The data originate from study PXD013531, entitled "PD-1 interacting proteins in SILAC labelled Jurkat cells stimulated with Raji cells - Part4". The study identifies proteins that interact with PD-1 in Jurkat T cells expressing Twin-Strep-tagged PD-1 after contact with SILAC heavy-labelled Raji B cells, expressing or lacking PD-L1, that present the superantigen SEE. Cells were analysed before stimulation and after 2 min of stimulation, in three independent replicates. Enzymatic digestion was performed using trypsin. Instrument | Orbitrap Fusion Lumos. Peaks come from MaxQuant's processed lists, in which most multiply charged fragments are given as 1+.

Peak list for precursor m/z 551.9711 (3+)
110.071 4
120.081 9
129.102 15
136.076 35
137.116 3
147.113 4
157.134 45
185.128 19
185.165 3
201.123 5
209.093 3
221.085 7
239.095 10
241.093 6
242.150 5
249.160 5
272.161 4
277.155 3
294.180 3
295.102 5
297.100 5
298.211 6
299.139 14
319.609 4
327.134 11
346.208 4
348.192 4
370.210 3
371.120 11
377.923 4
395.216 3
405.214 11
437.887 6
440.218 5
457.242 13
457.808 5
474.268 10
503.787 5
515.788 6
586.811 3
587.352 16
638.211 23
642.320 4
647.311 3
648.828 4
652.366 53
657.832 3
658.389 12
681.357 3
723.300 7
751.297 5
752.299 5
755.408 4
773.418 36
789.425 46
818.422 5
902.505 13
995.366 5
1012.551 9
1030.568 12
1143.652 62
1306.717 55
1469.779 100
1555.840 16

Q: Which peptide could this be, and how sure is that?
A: ALYYLQIHPQELR[Label:13C(6)15N(4)]
Confidence: 0.99
Also possible: nothing close

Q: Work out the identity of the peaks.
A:
mz,ion
110.071,imm H
136.076,imm Y
157.134,a(2)
185.128,b(2)
242.150,int. LQ
249.160,int. LY-CO
277.155,int. LY
298.211,y(2)
299.139,int. YY-CO
327.134,int. YY
348.192,b(3)
395.216,y(6)^2+
405.214,int. YLQ
440.218,int. LYY
515.788,y(8)^2+
652.366,y(5)
789.425,y(6)
902.505,y(7)
1012.551,y(8)-H2O
1030.568,y(8)
1143.652,y(9)
1306.717,y(10)
1469.779,b(12)